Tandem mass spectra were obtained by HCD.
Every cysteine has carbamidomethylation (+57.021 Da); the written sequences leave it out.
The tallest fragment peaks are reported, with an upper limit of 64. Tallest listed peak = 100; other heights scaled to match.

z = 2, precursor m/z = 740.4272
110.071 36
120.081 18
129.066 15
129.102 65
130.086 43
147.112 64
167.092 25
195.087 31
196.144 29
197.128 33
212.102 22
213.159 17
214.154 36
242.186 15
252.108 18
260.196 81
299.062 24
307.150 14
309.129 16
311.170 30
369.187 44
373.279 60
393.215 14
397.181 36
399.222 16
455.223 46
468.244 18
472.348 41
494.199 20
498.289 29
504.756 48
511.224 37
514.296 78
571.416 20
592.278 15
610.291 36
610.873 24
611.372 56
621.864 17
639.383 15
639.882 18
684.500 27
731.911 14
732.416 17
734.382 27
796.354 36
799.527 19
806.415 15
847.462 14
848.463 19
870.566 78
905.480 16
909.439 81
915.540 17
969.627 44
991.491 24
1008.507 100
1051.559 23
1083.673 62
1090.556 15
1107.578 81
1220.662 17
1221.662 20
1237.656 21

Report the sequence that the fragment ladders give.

Taking the precursor at m/z 740.4272 with its charge of 2+, we get a neutral mass of 1478.840 Da.

y ions, from the C-terminus, starting at water plus a proton (19.018):
y1 147.112: +128.094 = K
y2 260.196: +113.084 = L/I
y3 373.279: +113.083 = L/I
y4 472.348: +99.069 = V
y5 571.416: +99.068 = V
y6 684.500: +113.084 = L/I
y7 799.527: +115.027 = D
y8 870.566: +71.039 = A
y9 969.627: +99.061 = V
y10 1083.673: +114.046 = N
Last y -> MH+ (whole peptide): 396.17 = residues not identified by this step

For the b series, read from the N-terminus and start from a proton (1.007):
b(n) 397.181: +396.174 = residues not identified by this step
b(n) 511.224: +114.043 = N
b(n) 610.291: +99.067 = V
b(n) 796.354: +186.063 = a gap (could be W, or A + D, or E + G, in either order)
b(n) 909.439: +113.085 = L/I
b(n) 1008.507: +99.068 = V
b(n) 1107.578: +99.071 = V
b(n) 1220.662: +113.084 = L/I
How far from the last b ion to MH+ minus water? 241.17 = a gap (could be K + L/I, in either order)

Partial sequence: [396.174]NVADLVVLLK. Each L may be isoleucine.

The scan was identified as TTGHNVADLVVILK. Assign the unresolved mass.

Gap 396.174 -> TTGH (396.176)
Its calculated mass is 1478.846 Da, and the precursor gives 1478.840.

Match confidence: almost certain, 99%
Annotated peaks: 110.071 -> imm(H); 129.102 -> y1-H2O; 130.086 -> y1-NH3; 147.112 -> y1; 167.092 -> internal GH-CO; 195.087 -> internal GH; 213.159 -> internal LV; 242.186 -> y2-H2O; 252.108 -> internal HN; 260.196 -> y2; 309.129 -> internal GHN; 369.187 -> a4; 373.279 -> y3; 397.181 -> b4; 399.222 -> internal VADL; 455.223 -> b9 2+; 472.348 -> y4; 494.199 -> b5-NH3; 504.756 -> b10 2+; 511.224 -> b5; 571.416 -> y5; 592.278 -> b6-H2O; 610.291 -> b6; 610.873 -> y11 2+; 639.383 -> y12 2+; 639.882 -> y12 2+ isotope; 684.500 -> y6; 731.911 -> prec-NH3 2+; 732.416 -> prec-NH3 2+ isotope; 796.354 -> b8; 799.527 -> y7; 870.566 -> y8; 909.439 -> b9; 969.627 -> y9; 1008.507 -> b10; 1083.673 -> y10; 1090.556 -> b11-NH3; 1107.578 -> b11; 1220.662 -> b12; 1221.662 -> b12 isotope